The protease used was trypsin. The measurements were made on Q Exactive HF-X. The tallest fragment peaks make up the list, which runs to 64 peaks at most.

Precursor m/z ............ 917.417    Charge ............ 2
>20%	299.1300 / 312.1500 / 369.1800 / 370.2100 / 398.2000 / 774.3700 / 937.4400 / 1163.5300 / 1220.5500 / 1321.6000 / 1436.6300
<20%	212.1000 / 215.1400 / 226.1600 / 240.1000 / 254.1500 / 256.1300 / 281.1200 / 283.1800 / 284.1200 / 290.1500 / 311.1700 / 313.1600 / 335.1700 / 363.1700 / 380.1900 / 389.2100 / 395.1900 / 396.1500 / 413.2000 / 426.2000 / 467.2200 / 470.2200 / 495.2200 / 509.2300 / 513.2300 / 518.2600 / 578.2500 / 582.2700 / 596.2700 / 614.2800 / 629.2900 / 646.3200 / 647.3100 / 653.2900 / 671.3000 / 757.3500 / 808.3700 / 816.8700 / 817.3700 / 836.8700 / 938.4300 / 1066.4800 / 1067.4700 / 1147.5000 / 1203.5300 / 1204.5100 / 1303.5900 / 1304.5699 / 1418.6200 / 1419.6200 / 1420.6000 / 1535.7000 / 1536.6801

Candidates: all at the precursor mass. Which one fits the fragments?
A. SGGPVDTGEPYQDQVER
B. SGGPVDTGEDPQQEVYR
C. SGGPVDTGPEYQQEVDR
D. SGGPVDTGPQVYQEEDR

C, that is, SGGPVDTGPEYQQEVDR. For the b and y ions, the match counts are 15 for A, 12 for B, 19 for C and 15 for D.

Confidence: 0.99
Peaks accounted for: y2 = 290.1500, y3 = 389.2100, y4 = 518.2600, y5 = 646.3200, y6 = 774.3700, y7 = 937.4400, y8 = 1066.4800, y9 = 1163.5300, y9 2+ = 582.2700, y10 = 1220.5500, y11 = 1321.6000, y12 = 1436.6300, y13 = 1535.7000, y14 2+ = 816.8700, b4 = 299.1300, b5 = 398.2000, b6 = 513.2300, b7 = 614.2800, b8 = 671.3000, y5-NH3 = 629.2900, y6-NH3 = 757.3500, y10-NH3 = 1203.5300, y11-H2O = 1303.5900, y11-NH3 = 1304.5699, y12-H2O = 1418.6200, y12-NH3 = 1419.6200, y14-NH3 2+ = 808.3700, y15-NH3 2+ = 836.8700, b4-H2O = 281.1200, b5-H2O = 380.1900, b6-H2O = 495.2200, b7-H2O = 596.2700, b8-H2O = 653.2900, a5 = 370.2100, internal GPV = 254.1500, internal TGP = 256.1300, internal GGPV = 311.1700, internal GPVD = 369.1800, internal PVDT = 413.2000, y14 2+ 13C = 817.3700